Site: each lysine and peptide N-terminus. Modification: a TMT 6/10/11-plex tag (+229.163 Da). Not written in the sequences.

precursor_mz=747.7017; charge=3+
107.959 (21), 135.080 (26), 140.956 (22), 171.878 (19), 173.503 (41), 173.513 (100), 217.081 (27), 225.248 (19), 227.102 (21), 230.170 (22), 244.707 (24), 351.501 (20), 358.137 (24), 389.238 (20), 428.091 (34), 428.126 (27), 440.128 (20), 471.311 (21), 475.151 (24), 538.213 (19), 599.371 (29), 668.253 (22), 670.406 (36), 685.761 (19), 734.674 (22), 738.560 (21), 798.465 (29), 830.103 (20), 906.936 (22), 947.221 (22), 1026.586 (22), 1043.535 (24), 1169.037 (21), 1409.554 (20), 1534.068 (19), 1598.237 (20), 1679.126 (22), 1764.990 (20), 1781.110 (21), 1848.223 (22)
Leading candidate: QLQAQIDNQNDPEVGQQS
How sure: good
Modifications: only the fixed ones; Formula: C89[13C]4H150N27[15N]O36; Theoretical neutral mass: 2240.0872 Da; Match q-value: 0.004; Order not shown by the fragments: Q1-L2, I6-S18
Ion assignments:
107.959 21 ?
135.080 26 ?
140.956 22 ?
171.878 19 ?
173.503 41 ?
173.513 100 ?
217.081 27 y2-NH3
225.248 19 ?
227.102 21 ?
230.170 22 intact tag
244.707 24 ?
351.501 20 ?
358.137 24 ?
389.238 20 ?
428.091 34 ?
428.126 27 ?
440.128 20 ?
471.311 21 b2
475.151 24 ?
538.213 19 ?
599.371 29 b3
668.253 22 ?
670.406 36 b4
685.761 19 ?
734.674 22 ?
738.560 21 ?
798.465 29 b5
830.103 20 ?
906.936 22 ?
947.221 22 ?
1026.586 22 ?
1043.535 24 ?
1169.037 21 ?
1409.554 20 ?
1534.068 19 ?
1598.237 20 ?
1679.126 22 ?
1764.990 20 ?
1781.110 21 ?
1848.223 22 ?

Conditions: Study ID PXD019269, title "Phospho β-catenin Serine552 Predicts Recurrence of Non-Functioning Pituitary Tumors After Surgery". Species sampled: Homo sapiens. Sample details: material: pituitary tumour tissue; clinical group: non-functioning pituitary tumour; extract: TiO2 phosphopeptide enrichment; tmt channels: non-invasive/non-recurrent (126), invasive (127, 129), recurrent (130); fraction: bRPLC fraction 9. Peptides were generated by digestion with trypsin. The measurements used LTQ Orbitrap as the mass spectrometer and HCD for fragmentation.